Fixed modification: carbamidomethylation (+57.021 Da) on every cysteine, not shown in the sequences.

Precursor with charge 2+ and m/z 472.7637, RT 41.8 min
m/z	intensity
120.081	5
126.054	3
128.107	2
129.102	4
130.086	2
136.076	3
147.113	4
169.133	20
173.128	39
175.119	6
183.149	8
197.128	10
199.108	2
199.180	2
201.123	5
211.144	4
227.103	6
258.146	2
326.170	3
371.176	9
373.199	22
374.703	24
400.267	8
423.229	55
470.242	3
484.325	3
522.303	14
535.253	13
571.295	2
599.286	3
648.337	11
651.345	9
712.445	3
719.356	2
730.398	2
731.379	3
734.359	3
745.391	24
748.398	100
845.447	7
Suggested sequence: VPPEVFTR
Match confidence: 99%
Elemental formula: C44H69N11O12 | Precursor mass error: +0.1 ppm | Intensity explained: 46% | Bond coverage: 5 of 7 | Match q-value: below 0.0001 | Protein match: Cathepsin G (CTSG, P08311) | Location: 223-230 | Specificity: one end was not made by the enzyme | Stretches of unproven order: V5-T7
Assigned peaks:
  175.12 y1
  522.30 y4
  651.35 y5
  748.40 y6
  374.70 y6(2+)
  845.45 y7
  197.13 b2
  731.38 y6-17
  169.13 a2
  199.11 PE-28 internal
  227.10 PE internal
  326.17 PEV internal
  120.08 imm. F

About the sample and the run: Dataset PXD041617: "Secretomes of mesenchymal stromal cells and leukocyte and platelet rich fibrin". Sample from Homo sapiens. Conditioned media (48 h supplement-free culture or L-PRF), 3 kDa ultrafiltration, BCA assay, 10 µg protein trypsin digested; 0.5 µg peptides on Ultimate 3000 nano-LC with Orbitrap Exploris 480, label-free quantitation. Sample conditions: material: L-PRF conditioned medium; extract: conditioned medium, 3 kDa ultrafiltration. Cleavage enzyme: trypsin. Fragmentation was done with HCD.